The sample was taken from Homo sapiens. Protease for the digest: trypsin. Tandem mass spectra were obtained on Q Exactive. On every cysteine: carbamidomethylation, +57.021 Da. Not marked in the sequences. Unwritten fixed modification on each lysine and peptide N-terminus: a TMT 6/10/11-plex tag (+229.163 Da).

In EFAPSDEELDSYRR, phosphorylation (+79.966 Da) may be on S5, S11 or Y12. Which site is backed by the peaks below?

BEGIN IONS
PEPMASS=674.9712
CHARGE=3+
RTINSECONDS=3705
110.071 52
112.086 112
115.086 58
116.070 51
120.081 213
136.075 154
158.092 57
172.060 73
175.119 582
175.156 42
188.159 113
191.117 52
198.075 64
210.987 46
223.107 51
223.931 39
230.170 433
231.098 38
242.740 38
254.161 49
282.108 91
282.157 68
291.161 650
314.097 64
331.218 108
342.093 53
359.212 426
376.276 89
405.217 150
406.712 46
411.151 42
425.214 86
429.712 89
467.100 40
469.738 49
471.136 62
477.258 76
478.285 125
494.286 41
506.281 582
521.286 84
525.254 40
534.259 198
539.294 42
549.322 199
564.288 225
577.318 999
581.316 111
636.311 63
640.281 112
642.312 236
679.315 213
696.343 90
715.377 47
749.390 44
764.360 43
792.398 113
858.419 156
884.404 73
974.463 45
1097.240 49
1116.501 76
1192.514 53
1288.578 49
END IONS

The modification must be on S5, not on S11, to fit y4++ at 291.161, y6++ at 405.217 and y8++ at 534.259. The signal assigned to y4++ at 291.161, y6++ at 405.217 and y8++ at 534.259 is compatible with S5 and not with Y12. The modification lies on S5, hence EFAPS[+79.9663]DEELDSYRR.

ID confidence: secure, 99%
Assigned peaks: {"175.119": "y1", "331.218": "y2", "494.286": "y3", "581.316": "y4", "291.161": "y4++", "696.343": "y5", "405.217": "y6++", "469.738": "y7++", "534.259": "y8++", "359.212": "b1", "506.281": "b2", "577.318": "b3", "158.092": "y1-NH3", "477.258": "y3-NH3", "564.288": "y4-NH3", "282.157": "y4-H2O++", "679.315": "y5-NH3", "792.398": "y6-NH3", "525.254": "y8-H2O++", "858.419": "b6-H3PO4", "1116.501": "b8-H3PO4", "478.285": "a2", "549.322": "a3", "642.312": "prec-H3PO4+++", "112.086": "immonium R-NH3", "120.081": "immonium F", "136.075": "immonium Y", "230.170": "whole tag"}